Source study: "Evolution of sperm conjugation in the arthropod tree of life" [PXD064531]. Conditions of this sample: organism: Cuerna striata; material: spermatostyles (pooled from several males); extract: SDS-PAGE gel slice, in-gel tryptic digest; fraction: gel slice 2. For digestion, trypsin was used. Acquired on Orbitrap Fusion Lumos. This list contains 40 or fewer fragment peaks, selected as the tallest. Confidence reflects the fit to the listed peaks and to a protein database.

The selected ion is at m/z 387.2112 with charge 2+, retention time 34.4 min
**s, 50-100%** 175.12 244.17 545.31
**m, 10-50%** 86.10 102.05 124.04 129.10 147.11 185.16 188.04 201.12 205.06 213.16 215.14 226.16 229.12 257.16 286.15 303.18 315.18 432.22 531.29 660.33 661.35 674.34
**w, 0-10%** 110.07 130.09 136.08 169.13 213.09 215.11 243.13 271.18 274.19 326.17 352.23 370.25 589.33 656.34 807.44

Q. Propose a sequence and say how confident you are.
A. VELEAGR
Probability correct: 0.99
Other contenders: n/a

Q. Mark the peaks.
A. imm. L/I 86.10 | imm. E 102.05 | y(1) 175.12 | a(2) 201.12 | y(2)-NH3 215.11 | int. EL-CO 215.14 | b(2) 229.12 | int. EL 243.13 | y(3)-NH3 286.15 | y(3) 303.18 | y(4) 432.22 | y(5) 545.31 | y(6)-H2O 656.34 | y(6) 674.34

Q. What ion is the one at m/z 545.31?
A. At m/z 545.31: y(5), corresponding to the last 5 residues (LEAGR), charge 1+.

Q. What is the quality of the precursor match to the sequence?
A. We calculate m/z 387.2112, so the error is -0.1 ppm.

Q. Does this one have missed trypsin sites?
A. The peptide contains none.